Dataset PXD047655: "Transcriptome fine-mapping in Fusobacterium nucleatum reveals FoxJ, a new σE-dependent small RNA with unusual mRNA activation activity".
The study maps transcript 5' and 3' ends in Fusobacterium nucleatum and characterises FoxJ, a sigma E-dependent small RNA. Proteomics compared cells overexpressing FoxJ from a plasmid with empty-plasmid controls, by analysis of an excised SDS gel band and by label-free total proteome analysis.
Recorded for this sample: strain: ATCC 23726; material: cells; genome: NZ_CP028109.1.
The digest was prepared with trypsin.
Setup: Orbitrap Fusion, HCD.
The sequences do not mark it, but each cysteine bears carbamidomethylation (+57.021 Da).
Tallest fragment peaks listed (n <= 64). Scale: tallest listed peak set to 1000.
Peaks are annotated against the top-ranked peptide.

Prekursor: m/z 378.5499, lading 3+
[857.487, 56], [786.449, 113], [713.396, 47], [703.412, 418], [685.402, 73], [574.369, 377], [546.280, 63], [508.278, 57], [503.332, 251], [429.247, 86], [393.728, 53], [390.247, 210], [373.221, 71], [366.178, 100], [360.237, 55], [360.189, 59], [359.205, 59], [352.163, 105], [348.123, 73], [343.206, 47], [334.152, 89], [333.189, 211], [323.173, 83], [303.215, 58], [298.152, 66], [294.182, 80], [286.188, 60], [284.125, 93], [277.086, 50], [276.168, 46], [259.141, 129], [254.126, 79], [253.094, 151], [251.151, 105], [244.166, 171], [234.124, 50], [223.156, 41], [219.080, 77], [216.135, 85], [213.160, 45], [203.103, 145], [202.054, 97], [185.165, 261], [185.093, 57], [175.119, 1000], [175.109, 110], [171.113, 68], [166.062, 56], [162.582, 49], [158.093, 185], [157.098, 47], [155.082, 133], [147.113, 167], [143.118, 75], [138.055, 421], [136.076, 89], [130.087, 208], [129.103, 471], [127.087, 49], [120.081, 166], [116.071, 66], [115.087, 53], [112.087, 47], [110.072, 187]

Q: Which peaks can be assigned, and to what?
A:
| m/z | ion |
|---|---|
| 112.087 | immonium R-17 |
| 158.093 | y1-17 |
| 175.119 | y1 |
| 185.165 | a2 |
| 213.160 | b2 |
| 286.188 | y2-17 |
| 303.215 | y2 |
| 343.206 | y6-18^2+ |
| 348.123 | int(AM[Oxidation]E) |
| 373.221 | y3-17 |
| 390.247 | y3 |
| 503.332 | y4 |
| 574.369 | y5 |
| 685.402 | y6-18 |
| 703.412 | y6 |
| 786.449 | y7-64 |
| 857.487 | y8-64 |

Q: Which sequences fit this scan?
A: IVAM[Oxidation]EALSKR
Posterior probability: 85%
Next best: LVAM[Oxidation]EALSKR 15%
Mass alone cannot separate the I and L versions.

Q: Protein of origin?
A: Small ribosomal subunit protein bS16 (rpsP, Q8RDV8), residues 19 to 28.

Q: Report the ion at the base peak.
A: The ion at m/z 175.119 is y1, corresponding to the last residue (R), charge 1+.

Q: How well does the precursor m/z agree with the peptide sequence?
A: Calc. m/z 378.5498, error +0.4 ppm.

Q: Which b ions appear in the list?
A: b2.